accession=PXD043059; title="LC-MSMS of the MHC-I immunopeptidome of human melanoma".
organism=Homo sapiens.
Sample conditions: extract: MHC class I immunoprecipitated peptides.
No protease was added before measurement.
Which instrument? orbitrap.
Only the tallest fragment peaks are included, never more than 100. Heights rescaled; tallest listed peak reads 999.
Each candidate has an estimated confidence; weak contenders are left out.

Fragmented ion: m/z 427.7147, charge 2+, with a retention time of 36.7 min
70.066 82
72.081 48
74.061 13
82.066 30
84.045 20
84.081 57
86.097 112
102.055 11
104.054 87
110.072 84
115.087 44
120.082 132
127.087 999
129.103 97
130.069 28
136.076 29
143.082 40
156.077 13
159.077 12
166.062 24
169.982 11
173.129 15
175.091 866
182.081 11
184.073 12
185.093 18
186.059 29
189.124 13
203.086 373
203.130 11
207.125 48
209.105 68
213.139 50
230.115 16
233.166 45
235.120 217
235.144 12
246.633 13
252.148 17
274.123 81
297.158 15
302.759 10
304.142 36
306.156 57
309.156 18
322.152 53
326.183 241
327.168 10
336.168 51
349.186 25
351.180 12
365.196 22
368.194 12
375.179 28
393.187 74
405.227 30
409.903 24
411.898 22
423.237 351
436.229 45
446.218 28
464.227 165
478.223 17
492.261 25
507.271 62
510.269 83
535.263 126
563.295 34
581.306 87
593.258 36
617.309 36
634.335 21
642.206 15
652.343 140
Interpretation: AMAASPHAV
Est. probability: 99%
Lower-ranked matches: none close
Modifications: none
Chemical formula: C36H59N11O11S
Monoisotopic mass: 853.4116 Da
Explained intensity: 57%
Species: Homo sapiens
Measured neutral mass: 853.415 Da
What each peak is: [(70.066, "immonium P"), (72.081, "immonium V"), (104.054, "immonium M"), (110.072, "immonium H"), (115.087, "int(AA-CO)"), (143.082, "int(AA)"), (159.077, "int(AS)"), (175.091, "a_2"), (185.093, "int(SP)"), (189.124, "y_2"), (203.086, "b_2"), (207.125, "int(PH-CO)"), (209.105, "int(HA)"), (230.115, "int(AAS)"), (235.120, "int(PH)"), (246.633, "y_5-H2O^2"), (274.123, "b_3"), (304.142, "int(SPH-H2O)"), (306.156, "int(PHA)"), (322.152, "int(SPH)"), (326.183, "y_3"), (327.168, "int(AASP)"), (393.187, "int(ASPH)"), (405.227, "y_4-H2O"), (423.237, "y_4"), (492.261, "y_5-H2O"), (510.269, "y_5"), (563.295, "y_6-H2O"), (581.306, "y_6"), (634.335, "y_7-H2O"), (652.343, "y_7")]